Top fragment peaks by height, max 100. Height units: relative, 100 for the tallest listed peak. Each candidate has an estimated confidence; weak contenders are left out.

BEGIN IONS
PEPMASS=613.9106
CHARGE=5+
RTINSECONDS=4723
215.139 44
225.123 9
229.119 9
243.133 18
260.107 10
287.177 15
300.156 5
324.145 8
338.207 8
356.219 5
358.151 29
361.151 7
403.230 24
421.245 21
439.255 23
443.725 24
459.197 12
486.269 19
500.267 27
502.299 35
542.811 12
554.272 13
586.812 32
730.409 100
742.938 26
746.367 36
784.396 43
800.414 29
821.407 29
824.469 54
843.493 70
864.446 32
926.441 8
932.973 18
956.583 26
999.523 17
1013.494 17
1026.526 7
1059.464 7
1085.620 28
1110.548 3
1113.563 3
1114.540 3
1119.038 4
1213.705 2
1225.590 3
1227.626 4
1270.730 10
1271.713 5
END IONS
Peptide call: ELLTMQLADWHQLQADSFIHDERLR 90%
Modified residues: none
Elemental formula: C135H209N39O41S
Error: -0.7 ppm
Cleavages seen: 8 of 24
Organism: Mus musculus
Neutral mass: 3064.517 Da
Stretches of unproven order: E1-L2, T4-L7, A8-W10, L13-D16, S17-D21, E22-R25
Annotated peaks: a2 = 215.139, b2-18 = 225.123, b2 = 243.133, y4^2 = 287.177, int(LAD) = 300.156, b3-18 = 338.207, b3 = 356.219, int(TMQ) = 361.151, b4-18 = 439.255, y9^2 = 586.812, y18^3 = 746.367, y13^2 = 800.414, y14^2 = 864.446, y15^2 = 932.973, y18^2 = 1119.038
Further peaks fit a co-eluting peptide: GHYTIGKEIIDLVLDR/3 at m/z 614.68, with b3 = 358.151, y3 = 403.230, b4 = 459.197, y4 = 502.299, y6 = 730.409, y7 = 843.493, y8 = 956.583, b9 = 999.523, y9 = 1085.620, y11 = 1270.730

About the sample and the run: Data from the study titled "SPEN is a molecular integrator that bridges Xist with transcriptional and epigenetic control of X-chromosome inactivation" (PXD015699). Organism: Mus musculus. The study asks how the Xist-binding protein SPEN mediates gene silencing during X-chromosome loss of activity in mouse embryos and embryonic stem cells. Proteomics after GFP-trap pull-down from nuclear extracts was used to identify protein partners of SPEN's SPOC domain. Conditions of this sample: material: nuclear extract; extract: GFP-trap immunoprecipitate. For digestion, trypsin was used. Instrument and fragmentation method: Q Exactive HF-X, HCD.